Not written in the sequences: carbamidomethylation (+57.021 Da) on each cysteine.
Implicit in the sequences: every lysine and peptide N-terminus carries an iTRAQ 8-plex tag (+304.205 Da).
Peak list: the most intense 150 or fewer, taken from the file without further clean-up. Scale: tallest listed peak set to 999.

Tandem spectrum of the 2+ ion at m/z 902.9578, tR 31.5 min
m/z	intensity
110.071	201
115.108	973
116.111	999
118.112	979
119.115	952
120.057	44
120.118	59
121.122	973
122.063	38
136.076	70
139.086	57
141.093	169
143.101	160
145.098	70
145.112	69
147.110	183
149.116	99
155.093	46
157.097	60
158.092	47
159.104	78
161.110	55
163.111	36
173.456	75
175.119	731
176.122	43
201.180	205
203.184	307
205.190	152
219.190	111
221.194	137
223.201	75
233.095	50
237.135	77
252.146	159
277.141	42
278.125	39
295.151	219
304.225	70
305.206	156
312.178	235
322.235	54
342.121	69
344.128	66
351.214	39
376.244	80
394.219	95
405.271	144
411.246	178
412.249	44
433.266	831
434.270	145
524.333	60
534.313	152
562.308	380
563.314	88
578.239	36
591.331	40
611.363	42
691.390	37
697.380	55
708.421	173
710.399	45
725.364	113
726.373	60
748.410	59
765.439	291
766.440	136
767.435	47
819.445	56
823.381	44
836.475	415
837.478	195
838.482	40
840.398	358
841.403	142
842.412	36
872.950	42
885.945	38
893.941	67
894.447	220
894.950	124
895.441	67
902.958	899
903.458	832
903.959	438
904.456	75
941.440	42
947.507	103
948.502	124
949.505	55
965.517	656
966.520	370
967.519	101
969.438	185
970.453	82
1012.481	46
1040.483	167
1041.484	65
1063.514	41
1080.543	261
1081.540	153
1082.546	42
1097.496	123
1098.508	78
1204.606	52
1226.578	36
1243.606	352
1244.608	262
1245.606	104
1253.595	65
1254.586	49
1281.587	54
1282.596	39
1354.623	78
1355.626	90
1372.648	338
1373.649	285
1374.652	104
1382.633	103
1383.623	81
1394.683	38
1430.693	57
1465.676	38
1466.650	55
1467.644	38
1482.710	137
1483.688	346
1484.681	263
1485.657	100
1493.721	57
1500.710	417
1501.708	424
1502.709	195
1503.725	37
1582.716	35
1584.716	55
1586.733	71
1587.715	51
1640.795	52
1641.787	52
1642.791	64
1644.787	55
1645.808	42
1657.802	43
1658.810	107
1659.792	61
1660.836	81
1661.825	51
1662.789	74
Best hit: QEYDEAGPSIVHR
Match confidence: 99%
Precursor mass error: -2.6 ppm
Intensity explained: 73%
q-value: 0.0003
Neutral mass: 1803.901 Da
Residues whose order the peaks leave open: none
Ion assignments: 110.071 -> Imm-H, 115.108 -> reporter, 116.111 -> reporter, 118.112 -> reporter, 119.115 -> reporter, 120.118 -> reporter, 121.122 -> reporter, 136.076 -> Imm-Y, 158.092 -> y1-NH3, 175.119 -> y1, 176.122 -> y1 isotope, 237.135 -> internal VH, 295.151 -> y2-NH3, 312.178 -> y2, 394.219 -> y3-NH3, 405.271 -> a1, 411.246 -> y3, 412.249 -> y3 isotope, 433.266 -> b1, 434.270 -> b1 isotope, 524.333 -> y4, 534.313 -> a2, 562.308 -> b2, 563.314 -> b2 isotope, 611.363 -> y5, 691.390 -> y6-NH3, 697.380 -> a3, 708.421 -> y6, 725.364 -> b3, 726.373 -> b3 isotope, 748.410 -> y7-NH3, 765.439 -> y7, 766.440 -> y7 isotope, 819.445 -> y8-NH3, 823.381 -> b4-NH3, 836.475 -> y8, 837.478 -> y8 isotope, 838.482 -> y8 2nd isotope, 840.398 -> b4, 841.403 -> b4 isotope, 842.412 -> b4 2nd isotope, 893.941 -> parent-H2O++, 894.447 -> parent-NH3++, 894.950 -> parent-NH3++ isotope, 902.958 -> parent++, 903.458 -> parent++ isotope, 903.959 -> parent++ 2nd isotope, 904.456 -> parent++ 3rd isotope, 947.507 -> y9-H2O, 948.502 -> y9-NH3, 949.505 -> y9-NH3 isotope, 965.517 -> y9, 966.520 -> y9 isotope, 967.519 -> y9 2nd isotope, 969.438 -> b5, 1040.483 -> b6, 1041.484 -> b6 isotope, 1063.514 -> y10-NH3, 1080.543 -> y10, 1081.540 -> y10 isotope, 1082.546 -> y10 2nd isotope, 1097.496 -> b7, 1098.508 -> b7 isotope, 1226.578 -> y11-NH3, 1243.606 -> y11, 1244.608 -> y11 isotope, 1245.606 -> y11 2nd isotope, 1253.595 -> a9, 1281.587 -> b9, 1282.596 -> b9 isotope, 1354.623 -> y12-H2O, 1355.626 -> y12-NH3, 1372.648 -> y12, 1373.649 -> y12 isotope, 1374.652 -> y12 2nd isotope, 1394.683 -> b10, 1493.721 -> b11

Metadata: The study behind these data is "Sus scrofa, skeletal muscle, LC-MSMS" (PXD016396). The sample material stems from Sus scrofa domesticus. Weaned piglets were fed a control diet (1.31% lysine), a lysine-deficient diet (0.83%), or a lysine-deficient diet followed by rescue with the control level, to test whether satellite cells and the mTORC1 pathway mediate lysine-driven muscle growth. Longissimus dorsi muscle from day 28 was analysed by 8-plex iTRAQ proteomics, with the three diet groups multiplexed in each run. Experimental condition: run type: fraction series; strain: Duroc x Landrace x Large White crossbred; material: longissimus dorsi skeletal muscle; multiplexed diets: control (1.31% lysine), lysine deficiency (0.83% lysine), lysine rescue, pooled reference; fraction: 8. Enzymatic digestion was performed using trypsin. MS instrument: Orbitrap Fusion | fragmentation: HCD.